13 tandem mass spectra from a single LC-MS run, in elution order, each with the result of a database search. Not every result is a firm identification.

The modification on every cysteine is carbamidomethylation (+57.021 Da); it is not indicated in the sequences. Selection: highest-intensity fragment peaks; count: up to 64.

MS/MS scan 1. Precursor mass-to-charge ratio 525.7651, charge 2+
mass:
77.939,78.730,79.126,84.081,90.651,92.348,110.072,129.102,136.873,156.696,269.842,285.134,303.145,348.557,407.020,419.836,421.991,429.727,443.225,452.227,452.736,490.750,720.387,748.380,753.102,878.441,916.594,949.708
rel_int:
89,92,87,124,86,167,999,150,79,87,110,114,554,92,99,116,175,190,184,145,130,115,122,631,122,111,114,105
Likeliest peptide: ATGQRPHHF [0.50]
Neutral mass: 1049.516 Da
Ion assignments: {"110.072": "imm(H)", "285.134": "y2-H2O", "303.145": "y2", "443.225": "b8^2+", "720.387": "a7", "748.380": "b7", "878.441": "y7"}

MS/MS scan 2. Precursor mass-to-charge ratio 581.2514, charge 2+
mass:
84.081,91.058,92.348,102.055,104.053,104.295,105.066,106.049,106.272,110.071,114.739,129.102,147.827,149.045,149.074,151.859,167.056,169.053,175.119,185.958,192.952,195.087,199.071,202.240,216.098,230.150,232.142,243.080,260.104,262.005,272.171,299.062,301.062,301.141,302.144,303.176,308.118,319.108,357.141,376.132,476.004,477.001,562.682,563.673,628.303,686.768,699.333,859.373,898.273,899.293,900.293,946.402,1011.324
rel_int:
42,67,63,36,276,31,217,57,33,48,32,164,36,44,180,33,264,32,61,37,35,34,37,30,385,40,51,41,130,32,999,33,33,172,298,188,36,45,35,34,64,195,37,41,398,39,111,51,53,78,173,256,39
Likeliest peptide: SQSCAPGSDPR [0.99]
Molecular formula: C44H72N16O19S
Neutral mass: 1160.488 Da
Ion assignments: {"175.119": "y1", "199.071": "b2-NH3", "216.098": "b2", "272.171": "y2", "319.108": "int. SCA", "357.141": "int. PGSD", "628.303": "y6", "699.333": "y7", "859.373": "y8", "946.402": "y9"}

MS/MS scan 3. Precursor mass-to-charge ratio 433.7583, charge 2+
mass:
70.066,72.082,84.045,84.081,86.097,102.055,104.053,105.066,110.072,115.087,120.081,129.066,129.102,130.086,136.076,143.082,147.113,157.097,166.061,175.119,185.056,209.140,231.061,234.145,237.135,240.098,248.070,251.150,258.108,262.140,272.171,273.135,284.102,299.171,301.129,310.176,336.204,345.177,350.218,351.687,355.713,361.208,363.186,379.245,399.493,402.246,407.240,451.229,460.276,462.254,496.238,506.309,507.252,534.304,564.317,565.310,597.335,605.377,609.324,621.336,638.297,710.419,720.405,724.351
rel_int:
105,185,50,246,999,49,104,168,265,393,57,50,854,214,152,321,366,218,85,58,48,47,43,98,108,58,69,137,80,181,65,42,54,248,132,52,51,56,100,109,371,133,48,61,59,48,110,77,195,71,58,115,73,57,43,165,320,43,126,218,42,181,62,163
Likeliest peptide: GVIHVVDK [0.99]
Molecular formula: C39H67N11O11
Neutral mass: 865.502 Da
Ion assignments: {"72.082": "imm(V)", "84.081": "imm(K-NH3)", "86.097": "imm(L/I)", "110.072": "imm(H)", "129.102": "a2", "130.086": "y1-NH3", "147.113": "y1", "157.097": "b2", "209.140": "int. HV-CO", "237.135": "int. HV", "251.150": "int. IH", "262.140": "y2", "299.171": "y5^2+", "336.204": "int. HVV", "350.218": "int. VIH", "355.713": "y6^2+", "361.208": "y3", "379.245": "a4", "407.240": "b4", "451.229": "int. HVVD", "460.276": "y4", "506.309": "b5", "597.335": "y5", "605.377": "b6", "710.419": "y6", "720.405": "b7"}

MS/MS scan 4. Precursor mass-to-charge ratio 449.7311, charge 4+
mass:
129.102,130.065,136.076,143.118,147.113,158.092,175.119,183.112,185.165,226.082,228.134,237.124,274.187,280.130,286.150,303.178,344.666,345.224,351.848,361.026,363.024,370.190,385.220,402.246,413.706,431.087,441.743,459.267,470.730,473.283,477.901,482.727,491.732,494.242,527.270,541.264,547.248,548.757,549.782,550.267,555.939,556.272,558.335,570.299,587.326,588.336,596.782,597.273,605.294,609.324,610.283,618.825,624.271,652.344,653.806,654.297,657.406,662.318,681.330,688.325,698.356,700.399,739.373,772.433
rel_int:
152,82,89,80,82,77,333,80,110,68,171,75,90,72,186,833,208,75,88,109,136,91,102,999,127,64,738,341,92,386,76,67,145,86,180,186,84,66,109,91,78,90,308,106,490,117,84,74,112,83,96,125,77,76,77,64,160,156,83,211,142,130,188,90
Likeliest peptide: LNAHSSKDEVQNAVQR [0.99]
Molecular formula: C73H122N26O27
Neutral mass: 1794.895 Da
Ion assignments: {"158.092": "y1-NH3", "175.119": "y1", "228.134": "b2", "286.150": "y2-NH3", "303.178": "y2", "385.220": "y3-NH3", "402.246": "y3", "473.283": "y4", "482.727": "b9-H2O^2+", "491.732": "b9^2+", "541.264": "b10^2+", "570.299": "y5-NH3", "587.326": "y5", "596.782": "b11-NH3^2+", "605.294": "b11^2+", "653.806": "b12-NH3^2+", "662.318": "b12^2+", "698.356": "y6-NH3"}

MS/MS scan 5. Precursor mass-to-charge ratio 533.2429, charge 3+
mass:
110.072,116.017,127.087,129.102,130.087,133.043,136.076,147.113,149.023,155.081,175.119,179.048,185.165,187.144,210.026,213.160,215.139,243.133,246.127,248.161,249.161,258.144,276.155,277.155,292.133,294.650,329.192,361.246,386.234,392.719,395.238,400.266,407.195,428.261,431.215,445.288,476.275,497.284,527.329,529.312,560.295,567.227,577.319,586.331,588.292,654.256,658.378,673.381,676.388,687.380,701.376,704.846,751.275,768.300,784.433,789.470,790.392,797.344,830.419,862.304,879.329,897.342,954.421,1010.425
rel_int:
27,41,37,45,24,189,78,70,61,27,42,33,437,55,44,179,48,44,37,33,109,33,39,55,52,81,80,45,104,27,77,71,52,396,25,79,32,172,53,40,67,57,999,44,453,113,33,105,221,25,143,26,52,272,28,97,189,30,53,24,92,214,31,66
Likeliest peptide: RTAVCIENSCMEK [0.99]
Molecular formula: C62H108N20O23S3
Neutral mass: 1596.707 Da
Ion assignments: {"129.102": "y1-H2O", "130.087": "y1-NH3", "133.043": "imm(C(cam))", "147.113": "y1", "258.144": "y2-H2O", "276.155": "y2", "294.650": "b5^2+", "329.192": "b3", "400.266": "a4", "407.195": "y3", "428.261": "b4", "560.295": "a5", "567.227": "y4", "588.292": "b5", "654.256": "y5", "673.381": "a6", "701.376": "b6", "751.275": "y6-NH3", "768.300": "y6", "830.419": "b7", "879.329": "y7-H2O", "897.342": "y7", "1010.425": "y8"}

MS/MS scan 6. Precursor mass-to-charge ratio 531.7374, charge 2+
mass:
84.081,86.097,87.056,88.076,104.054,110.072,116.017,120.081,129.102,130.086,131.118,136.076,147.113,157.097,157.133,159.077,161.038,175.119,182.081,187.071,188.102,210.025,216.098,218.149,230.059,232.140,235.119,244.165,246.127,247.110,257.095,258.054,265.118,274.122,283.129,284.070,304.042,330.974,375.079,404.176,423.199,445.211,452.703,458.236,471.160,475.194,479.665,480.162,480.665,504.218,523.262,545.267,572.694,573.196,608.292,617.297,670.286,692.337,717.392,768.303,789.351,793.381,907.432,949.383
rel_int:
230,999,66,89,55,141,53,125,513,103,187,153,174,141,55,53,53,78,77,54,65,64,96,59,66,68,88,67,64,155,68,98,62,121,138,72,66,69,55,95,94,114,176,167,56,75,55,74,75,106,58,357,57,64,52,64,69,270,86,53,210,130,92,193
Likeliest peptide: ICGDIHGQY [0.70]
Neutral mass: 1061.460 Da
Ion assignments: {"86.097": "imm(L/I)", "110.072": "imm(H)", "136.076": "imm(Y)", "182.081": "y1", "246.127": "a2", "274.122": "b2", "423.199": "int. GDIH", "475.194": "y8^2+", "504.218": "y4", "617.297": "y5", "789.351": "y7", "949.383": "y8"}

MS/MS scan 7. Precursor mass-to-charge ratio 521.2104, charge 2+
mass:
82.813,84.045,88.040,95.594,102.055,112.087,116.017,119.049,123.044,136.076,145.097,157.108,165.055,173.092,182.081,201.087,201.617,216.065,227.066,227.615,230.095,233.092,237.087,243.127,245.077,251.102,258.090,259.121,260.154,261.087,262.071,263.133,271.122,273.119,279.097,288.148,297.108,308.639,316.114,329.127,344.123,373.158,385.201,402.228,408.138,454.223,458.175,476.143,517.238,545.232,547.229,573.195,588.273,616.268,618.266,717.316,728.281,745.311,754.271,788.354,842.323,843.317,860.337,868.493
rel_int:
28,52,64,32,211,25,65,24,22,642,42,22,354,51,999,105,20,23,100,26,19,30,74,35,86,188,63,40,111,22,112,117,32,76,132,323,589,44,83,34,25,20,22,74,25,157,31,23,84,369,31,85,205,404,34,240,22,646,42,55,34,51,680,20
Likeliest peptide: RMPCAEDY [0.99]
Molecular formula: C42H64N12O15S2
Neutral mass: 1040.406 Da
Ion assignments: {"84.045": "imm(E-H2O)", "88.040": "imm(D)", "102.055": "imm(E)", "112.087": "imm(R-NH3)", "136.076": "imm(Y)", "173.092": "int. AE-CO", "182.081": "y1", "201.087": "int. AE", "227.066": "int. ED-H2O", "230.095": "int. PC-CO", "245.077": "int. ED", "258.090": "int. PC", "260.154": "a2", "271.122": "b2-NH3", "273.119": "b4^2+", "279.097": "y2-H2O", "288.148": "b2", "297.108": "y2", "308.639": "b5^2+", "316.114": "int. AED", "329.127": "int. PCA", "373.158": "b6^2+", "385.201": "b3", "408.138": "y3-H2O", "476.143": "int. CAED", "517.238": "a4", "545.232": "b4", "573.195": "int. PCAED", "588.273": "a5", "616.268": "b5", "717.316": "a6", "728.281": "b6-NH3", "745.311": "b6", "754.271": "y6", "842.323": "b7-H2O", "843.317": "b7-NH3", "860.337": "b7"}

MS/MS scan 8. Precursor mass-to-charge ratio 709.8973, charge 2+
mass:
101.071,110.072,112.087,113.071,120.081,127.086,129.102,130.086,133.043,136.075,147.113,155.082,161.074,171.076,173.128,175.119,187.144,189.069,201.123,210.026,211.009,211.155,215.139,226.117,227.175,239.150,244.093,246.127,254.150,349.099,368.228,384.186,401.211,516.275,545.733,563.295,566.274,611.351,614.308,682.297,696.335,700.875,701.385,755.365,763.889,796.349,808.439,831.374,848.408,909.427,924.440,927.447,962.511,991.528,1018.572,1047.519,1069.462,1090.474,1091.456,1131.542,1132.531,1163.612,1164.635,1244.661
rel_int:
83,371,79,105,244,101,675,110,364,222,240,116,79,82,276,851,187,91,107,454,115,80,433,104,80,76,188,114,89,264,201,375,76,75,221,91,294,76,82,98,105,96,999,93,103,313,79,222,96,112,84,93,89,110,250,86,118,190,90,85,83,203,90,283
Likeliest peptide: RVPNNNLPIPER [0.50]
Neutral mass: 1417.780 Da
Ion assignments: {"112.087": "imm(R-NH3)", "175.119": "y1", "239.150": "b2-NH3", "384.186": "y3-NH3", "401.211": "y3", "563.295": "b5-H2O", "611.351": "y5", "701.385": "prec-NH3^2+", "808.439": "b7", "1018.572": "b9", "1163.612": "y10", "1244.661": "b11"}

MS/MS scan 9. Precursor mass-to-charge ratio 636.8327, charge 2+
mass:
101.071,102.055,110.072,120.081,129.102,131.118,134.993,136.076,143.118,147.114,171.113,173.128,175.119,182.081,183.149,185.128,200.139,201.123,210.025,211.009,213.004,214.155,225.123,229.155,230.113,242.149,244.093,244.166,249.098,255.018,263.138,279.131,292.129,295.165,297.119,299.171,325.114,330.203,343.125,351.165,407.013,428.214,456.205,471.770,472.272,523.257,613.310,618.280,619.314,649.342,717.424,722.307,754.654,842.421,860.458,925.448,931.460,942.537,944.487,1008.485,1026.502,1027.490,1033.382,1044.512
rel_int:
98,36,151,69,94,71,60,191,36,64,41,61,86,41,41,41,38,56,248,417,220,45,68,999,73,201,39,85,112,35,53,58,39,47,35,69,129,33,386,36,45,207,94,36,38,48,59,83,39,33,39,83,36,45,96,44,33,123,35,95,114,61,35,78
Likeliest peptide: LQAYHTQTTPL [0.99]
Molecular formula: C57H89N15O18
Neutral mass: 1271.651 Da
Ion assignments: {"101.071": "imm(Q)", "110.072": "imm(H)", "136.076": "imm(Y)", "214.155": "a2", "225.123": "b2-NH3", "229.155": "y2", "242.149": "b2", "330.203": "y3", "428.214": "int. QTTP", "613.310": "b5", "842.421": "b7", "925.448": "b8-H2O", "1026.502": "b9-H2O", "1027.490": "b9-NH3", "1044.512": "b9"}

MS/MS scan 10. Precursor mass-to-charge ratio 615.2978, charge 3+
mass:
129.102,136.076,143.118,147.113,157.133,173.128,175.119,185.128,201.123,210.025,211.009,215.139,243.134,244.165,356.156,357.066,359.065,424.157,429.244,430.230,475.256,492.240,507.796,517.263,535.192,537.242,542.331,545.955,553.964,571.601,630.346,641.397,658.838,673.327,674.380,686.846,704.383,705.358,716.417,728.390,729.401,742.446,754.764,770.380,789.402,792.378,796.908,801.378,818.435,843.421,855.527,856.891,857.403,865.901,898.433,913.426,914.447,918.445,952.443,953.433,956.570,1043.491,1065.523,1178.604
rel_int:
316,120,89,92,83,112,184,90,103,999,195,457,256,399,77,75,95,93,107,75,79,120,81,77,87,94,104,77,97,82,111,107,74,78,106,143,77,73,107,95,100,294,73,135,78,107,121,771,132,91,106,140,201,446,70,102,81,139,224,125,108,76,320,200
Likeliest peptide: IEGGDGHLFEDEEIKR [0.99]
Molecular formula: C79H122N22O29
Neutral mass: 1842.872 Da
Ion assignments: {"175.119": "y1", "215.139": "a2", "243.134": "b2", "674.380": "y5", "686.846": "y11^2+", "789.402": "y6", "792.378": "y14-H2O^2+", "801.378": "y14^2+", "856.891": "y15-H2O^2+", "865.901": "y15^2+", "918.445": "y7", "1065.523": "y8", "1178.604": "y9"}

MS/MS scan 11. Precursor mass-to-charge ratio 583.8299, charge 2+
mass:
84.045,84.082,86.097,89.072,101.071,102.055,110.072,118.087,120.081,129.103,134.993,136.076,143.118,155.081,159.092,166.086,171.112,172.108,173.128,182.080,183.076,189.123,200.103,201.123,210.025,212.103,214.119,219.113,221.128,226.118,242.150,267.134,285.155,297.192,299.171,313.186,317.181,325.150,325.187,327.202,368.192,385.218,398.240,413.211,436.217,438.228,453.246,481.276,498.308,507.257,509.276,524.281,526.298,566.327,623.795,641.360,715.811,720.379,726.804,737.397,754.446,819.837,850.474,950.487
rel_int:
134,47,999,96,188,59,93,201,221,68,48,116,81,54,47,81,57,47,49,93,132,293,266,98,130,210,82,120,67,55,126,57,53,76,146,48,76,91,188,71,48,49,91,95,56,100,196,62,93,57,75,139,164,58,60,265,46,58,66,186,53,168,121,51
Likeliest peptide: no confident match
Neutral mass: 1165.645 Da

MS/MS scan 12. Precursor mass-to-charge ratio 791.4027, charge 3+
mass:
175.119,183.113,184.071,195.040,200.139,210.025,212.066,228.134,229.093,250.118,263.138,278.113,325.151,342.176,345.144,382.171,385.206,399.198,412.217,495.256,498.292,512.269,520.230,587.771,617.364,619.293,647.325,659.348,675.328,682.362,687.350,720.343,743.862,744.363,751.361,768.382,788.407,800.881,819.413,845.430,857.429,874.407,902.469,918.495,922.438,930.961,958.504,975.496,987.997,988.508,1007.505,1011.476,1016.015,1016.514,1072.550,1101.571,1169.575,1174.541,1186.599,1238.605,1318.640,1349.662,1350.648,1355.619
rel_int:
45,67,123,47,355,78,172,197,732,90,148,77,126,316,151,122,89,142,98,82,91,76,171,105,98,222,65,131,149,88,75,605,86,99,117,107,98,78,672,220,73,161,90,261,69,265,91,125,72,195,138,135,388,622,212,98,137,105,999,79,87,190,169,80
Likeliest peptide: NNLGLFINHYPNGVVTVNCAR [0.99]
Molecular formula: C104H162N32O30S
Neutral mass: 2371.186 Da
Ion assignments: {"175.119": "y1", "200.139": "int. NL-CO", "212.066": "b2-NH3", "228.134": "int. NL", "229.093": "b2", "325.151": "b3-NH3", "342.176": "b3", "382.171": "b4-NH3", "399.198": "b4", "495.256": "b5-NH3", "512.269": "b9^2+", "520.230": "y4", "619.293": "y5", "659.348": "b6", "675.328": "y12^2+", "720.343": "y6", "743.862": "y13^2+", "744.363": "y13^2+ 13C", "768.382": "b14-H2O^2+", "800.881": "y14^2+", "819.413": "y7", "857.429": "y15^2+", "922.438": "y16-NH3^2+", "930.961": "y16^2+", "975.496": "y9", "1007.505": "y18-NH3^2+", "1016.015": "y18^2+", "1016.514": "y18^2+ 13C", "1072.550": "y19^2+", "1169.575": "b10-NH3", "1186.599": "b10", "1349.662": "y12"}

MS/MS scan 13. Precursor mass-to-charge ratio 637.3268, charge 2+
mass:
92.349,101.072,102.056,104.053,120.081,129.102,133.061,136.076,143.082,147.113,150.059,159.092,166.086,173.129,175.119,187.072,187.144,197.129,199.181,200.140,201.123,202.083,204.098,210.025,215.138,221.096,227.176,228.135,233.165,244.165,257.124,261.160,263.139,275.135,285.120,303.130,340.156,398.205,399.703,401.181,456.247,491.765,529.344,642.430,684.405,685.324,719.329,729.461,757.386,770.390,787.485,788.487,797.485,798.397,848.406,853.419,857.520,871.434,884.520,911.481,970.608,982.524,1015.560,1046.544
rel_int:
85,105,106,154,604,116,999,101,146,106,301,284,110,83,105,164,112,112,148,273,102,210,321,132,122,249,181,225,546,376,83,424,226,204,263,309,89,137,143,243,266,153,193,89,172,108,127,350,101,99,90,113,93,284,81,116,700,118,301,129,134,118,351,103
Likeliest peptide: TPTQEQLLAAAM [0.90]
Molecular formula: C54H92N14O19S
Neutral mass: 1272.639 Da
Ion assignments: {"101.072": "imm(Q)", "102.056": "imm(E)", "104.053": "imm(M)", "150.059": "y1", "221.096": "y2", "685.324": "b6", "798.397": "b7", "911.481": "b8", "982.524": "b9"}

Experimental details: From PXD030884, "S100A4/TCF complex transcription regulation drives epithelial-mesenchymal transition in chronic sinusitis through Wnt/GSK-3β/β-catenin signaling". The biological material was derived from Homo sapiens. Label-free proteomic comparison of nasal mucosal tissue from patients with chronic rhinosinusitis and matched non-CRS control subjects, to find differentially expressed proteins linked to epithelial-mesenchymal transition. Only one CRS patient run is present in this deposit. The sample: material: nasal mucosa tissue; clinical group: chronic rhinosinusitis. Peptides were generated by digestion with trypsin. Spectra were recorded on Q Exactive HF using HCD fragmentation.